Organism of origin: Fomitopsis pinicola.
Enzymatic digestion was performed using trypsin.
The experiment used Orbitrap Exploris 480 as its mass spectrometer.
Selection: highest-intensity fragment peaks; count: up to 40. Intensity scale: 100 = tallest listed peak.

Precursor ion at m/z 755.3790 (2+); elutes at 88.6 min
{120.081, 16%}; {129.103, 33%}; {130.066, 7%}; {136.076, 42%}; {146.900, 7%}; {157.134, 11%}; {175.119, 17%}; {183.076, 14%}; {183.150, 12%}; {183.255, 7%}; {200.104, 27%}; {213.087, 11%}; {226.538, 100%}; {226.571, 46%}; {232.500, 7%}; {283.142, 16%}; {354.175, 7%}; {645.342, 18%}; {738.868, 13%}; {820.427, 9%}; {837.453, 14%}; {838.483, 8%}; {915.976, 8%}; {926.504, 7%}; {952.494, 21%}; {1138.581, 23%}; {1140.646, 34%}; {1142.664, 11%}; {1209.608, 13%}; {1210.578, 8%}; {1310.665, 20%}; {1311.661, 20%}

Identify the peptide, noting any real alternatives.
1. AQTAWDYITVWR (confident, 99%)

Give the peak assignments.
136.08 immonium Y, 175.12 y1+, 183.08 b2-NH3+, 200.10 b2+, 283.14 b3-H2O+, 354.18 b4-H2O+, 820.43 y6-NH3+, 837.45 y6+, 952.49 y7+, 1138.58 y8+, 1209.61 y9+, 1310.67 y10+, 1311.66 y10+ isotope

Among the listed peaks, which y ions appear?
y1, y6, y7, y8, y9 and y10.

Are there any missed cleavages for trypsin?
The peptide contains none.

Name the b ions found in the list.
b2.

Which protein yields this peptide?
SAM-dependent methyltransferase Erg6/SMT-type domain-containing protein (DAEQUDRAFT_731567, A0A165M6X8, Daedalea quercina), residues 272 to 283 (other genes whose proteins hold it: 1).